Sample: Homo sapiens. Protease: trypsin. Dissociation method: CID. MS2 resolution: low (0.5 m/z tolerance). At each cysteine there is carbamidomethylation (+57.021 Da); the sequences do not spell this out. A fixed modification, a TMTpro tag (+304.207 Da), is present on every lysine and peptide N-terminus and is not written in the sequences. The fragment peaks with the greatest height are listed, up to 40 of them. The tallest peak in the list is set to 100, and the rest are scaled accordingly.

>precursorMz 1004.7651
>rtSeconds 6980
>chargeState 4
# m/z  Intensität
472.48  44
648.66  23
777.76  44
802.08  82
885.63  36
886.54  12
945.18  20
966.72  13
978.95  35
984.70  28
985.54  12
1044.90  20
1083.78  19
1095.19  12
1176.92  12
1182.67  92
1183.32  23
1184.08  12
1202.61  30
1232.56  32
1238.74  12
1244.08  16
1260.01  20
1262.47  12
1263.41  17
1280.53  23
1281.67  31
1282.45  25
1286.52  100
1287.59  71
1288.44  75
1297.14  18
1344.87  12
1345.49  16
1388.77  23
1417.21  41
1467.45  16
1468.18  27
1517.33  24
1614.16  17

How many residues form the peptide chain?
The peptide has 30 residues.

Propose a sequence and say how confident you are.
YSNSEVVTGSGLDSQKSDEEYRELFDLALR
Confidence in the match: 0.99

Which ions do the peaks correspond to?
472.48 (y4), 648.66 (y10²⁺), 777.76 (y12²⁺ +EE), 1202.61 (y17²⁺), 802.08 (y17³⁺), 1260.01 (y18²⁺ +D), 1344.87 (y20²⁺ +GL), 1417.21 (y22²⁺ +GS), 945.18 (y22³⁺), 1467.45 (y23²⁺ +T), 978.95 (y23³⁺), 1044.90 (y25³⁺ +VV), 885.63 (b5), 984.70 (b6 +V), 1083.78 (b7 +V), 1614.16 (b13), 1232.56 (b18²⁺), 1297.14 (b19²⁺ +E), 1182.67 (b26³⁺), 1244.08 (b28³⁺ +LA), 1281.67 (b29³⁺ +L), 966.72 (b6-H2O), 886.54 (b5 13C), 985.54 (b6 13C)

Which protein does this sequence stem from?
Cytoplasmic FMR1-interacting protein 2 (CYFIP2, Q96F07), residues 366 to 395.